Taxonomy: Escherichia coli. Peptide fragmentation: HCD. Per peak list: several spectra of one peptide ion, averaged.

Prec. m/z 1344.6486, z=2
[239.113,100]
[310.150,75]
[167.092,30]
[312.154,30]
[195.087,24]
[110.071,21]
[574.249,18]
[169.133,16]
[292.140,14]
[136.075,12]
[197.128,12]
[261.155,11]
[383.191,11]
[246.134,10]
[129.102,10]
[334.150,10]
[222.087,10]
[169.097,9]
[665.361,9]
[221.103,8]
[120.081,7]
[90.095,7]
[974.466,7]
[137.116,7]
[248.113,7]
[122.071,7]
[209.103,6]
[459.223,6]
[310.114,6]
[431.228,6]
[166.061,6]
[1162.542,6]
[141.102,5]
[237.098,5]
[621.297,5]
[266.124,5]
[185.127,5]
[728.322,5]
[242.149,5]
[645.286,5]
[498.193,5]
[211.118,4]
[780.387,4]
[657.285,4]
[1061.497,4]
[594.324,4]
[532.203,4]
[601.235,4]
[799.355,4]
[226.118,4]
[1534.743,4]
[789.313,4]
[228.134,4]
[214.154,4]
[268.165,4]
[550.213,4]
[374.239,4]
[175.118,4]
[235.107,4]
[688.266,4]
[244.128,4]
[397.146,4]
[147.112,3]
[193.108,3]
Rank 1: THAPVDFDTAVASTITSH(cam)DAGYINK, confident, 98%
Modifications: carbamidomethylation on H18
Formula: C117H178N32O41
Matched intensity: 70%
Protein: Formate acetyltransferase 1 (pflB, P09373)
Location: 68-92
Species: Escherichia coli
Residues the ladder does not order: T1-H2, P4-D6, F7-V11, A12-I15, G21-Y22
Ion assignments: immonium H 110.071, immonium F 120.081, y1-H2O 129.102, immonium Y 136.075, int AP-CO 141.102, y1 147.112, int AP 169.097, int PV-CO 169.133, int PV 197.128, int HA 209.103, a2 211.118, b2-H2O 221.103, int IN 228.134, b2 239.113, int AVA 242.149, y2-NH3 244.128, y2 261.155, int APV 268.165, b3-H2O 292.140, int H(cam)D 310.114, b3 310.150, int PVD 312.154, y3 374.239, int APVD 383.191, int SH(cam)D 397.146, int PVDF 459.223, int TSH(cam)D 498.193, int PVDFD 574.249, y5 594.324, b6 621.297, y6 665.361, y7 780.387, y8 974.466, y9 1061.497, y10 1162.542, y14 1534.743